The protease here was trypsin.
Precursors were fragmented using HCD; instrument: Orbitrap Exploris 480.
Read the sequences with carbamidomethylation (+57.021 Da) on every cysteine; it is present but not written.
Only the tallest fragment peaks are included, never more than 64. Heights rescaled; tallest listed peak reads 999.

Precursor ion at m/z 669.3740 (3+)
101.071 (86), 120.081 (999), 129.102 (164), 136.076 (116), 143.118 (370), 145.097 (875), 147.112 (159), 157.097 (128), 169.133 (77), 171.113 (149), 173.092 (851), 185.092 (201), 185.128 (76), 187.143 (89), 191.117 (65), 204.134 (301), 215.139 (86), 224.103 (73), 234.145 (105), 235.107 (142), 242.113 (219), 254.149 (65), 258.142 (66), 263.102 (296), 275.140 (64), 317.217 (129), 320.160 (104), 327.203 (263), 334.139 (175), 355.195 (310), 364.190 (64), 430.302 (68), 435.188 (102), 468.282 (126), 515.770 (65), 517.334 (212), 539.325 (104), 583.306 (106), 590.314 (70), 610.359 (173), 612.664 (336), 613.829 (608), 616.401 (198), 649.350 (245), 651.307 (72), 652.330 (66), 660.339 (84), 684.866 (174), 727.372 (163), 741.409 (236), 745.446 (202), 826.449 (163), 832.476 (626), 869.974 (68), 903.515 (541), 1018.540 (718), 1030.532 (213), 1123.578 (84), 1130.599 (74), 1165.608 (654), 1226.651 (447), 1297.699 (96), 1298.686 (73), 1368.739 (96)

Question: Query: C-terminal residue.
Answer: Lysine (K).

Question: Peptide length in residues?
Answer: Peptide length = 20 residues.

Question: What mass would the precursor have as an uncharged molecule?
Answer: The expression (m/z − 1.00728) × 3 evaluates to 2005.100 Da.

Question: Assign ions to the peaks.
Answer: y1 +K at 147.11, y2 +S at 234.15, y5 +VQE at 590.31, y6 +H at 727.37, y6(2+) at 364.19, y7 +V at 826.45, y9 +GF at 1030.53, y9(2+) at 515.77, y11 +PV at 1226.65, y11(2+) at 613.83, y12 +A at 1297.70, y12(2+) at 649.35, y13 +A at 1368.74, y13(2+) at 684.87, y14(2+) +I at 741.41, y17(2+) +SGI at 869.97, b2 +AV at 171.11, b4 +PS at 355.20, y1-H2O at 129.10, y3-H2O(2+) at 173.09, a2 at 143.12, a4 at 327.20, internal PSG-H2O at 224.10, internal PSG at 242.11, internal PVG at 254.15, internal PSGII at 468.28, imm. Q at 101.07, imm. F at 120.08

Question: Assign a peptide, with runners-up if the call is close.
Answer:
1) AVPSGIIAAPVGFVHVQESK (prob. 0.99)

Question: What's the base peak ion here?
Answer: m/z: 120.081 | Ion: imm. F | Description: the immonium ion of phenylalanine

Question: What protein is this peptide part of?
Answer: Cobalt-precorrin-3B C(17)-methyltransferase (cbiH, A0A6N2U8K9, Bacteroides intestinalis), residues 407 to 426 (shared; other genes: 2).